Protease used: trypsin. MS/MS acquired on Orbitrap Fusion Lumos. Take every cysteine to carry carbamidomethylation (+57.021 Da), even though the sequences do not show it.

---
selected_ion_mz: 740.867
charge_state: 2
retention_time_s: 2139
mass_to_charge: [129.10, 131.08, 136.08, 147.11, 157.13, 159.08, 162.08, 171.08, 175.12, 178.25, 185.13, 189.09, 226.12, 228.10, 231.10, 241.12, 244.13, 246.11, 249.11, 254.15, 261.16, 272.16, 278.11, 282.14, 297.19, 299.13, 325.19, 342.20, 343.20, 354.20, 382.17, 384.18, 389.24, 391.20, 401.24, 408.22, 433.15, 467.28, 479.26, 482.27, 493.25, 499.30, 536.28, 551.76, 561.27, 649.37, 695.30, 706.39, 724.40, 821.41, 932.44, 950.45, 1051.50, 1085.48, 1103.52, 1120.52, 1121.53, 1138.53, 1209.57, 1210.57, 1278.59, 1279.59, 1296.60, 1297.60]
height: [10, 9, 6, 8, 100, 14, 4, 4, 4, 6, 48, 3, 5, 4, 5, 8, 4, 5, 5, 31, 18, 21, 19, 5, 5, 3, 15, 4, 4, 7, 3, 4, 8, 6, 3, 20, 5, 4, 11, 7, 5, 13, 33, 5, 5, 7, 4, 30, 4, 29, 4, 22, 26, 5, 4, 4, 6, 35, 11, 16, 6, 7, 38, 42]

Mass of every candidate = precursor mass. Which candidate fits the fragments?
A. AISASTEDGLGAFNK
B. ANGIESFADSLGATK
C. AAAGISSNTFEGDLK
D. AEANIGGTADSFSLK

A fits best. Counting the matched b and y ions gives 16 for A, 1 for B, 2 for C and 1 for D.

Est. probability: 99%
Fragment matches: 147.11 y1 +K; 261.16 y2 +N; 408.22 y3 +F; 479.26 y4 +A; 536.28 y5 +G; 649.37 y6 +L; 706.39 y7 +G; 821.41 y8 +D; 950.45 y9 +E; 1051.50 y10 +T; 1138.53 y11 +S; 1209.57 y12 +A; 1296.60 y13 +S; 185.13 b2 +AI; 272.16 b3 +S; 343.20 b4 +A; 129.10 y1-H2O; 244.13 y2-NH3; 391.20 y3-NH3; 932.44 y9-H2O; 1120.52 y11-H2O; 1278.59 y13-H2O; 254.15 b3-H2O; 325.19 b4-H2O; 157.13 a2; 131.08 SA-CO internal; 159.08 SA internal; 171.08 ST-H2O internal; 189.09 ST internal; 228.10 SAS-H2O internal; 231.10 TE internal; 246.11 SAS internal; 433.15 STED internal; 1279.59 y13-H2O 13C; 1297.60 y13 13C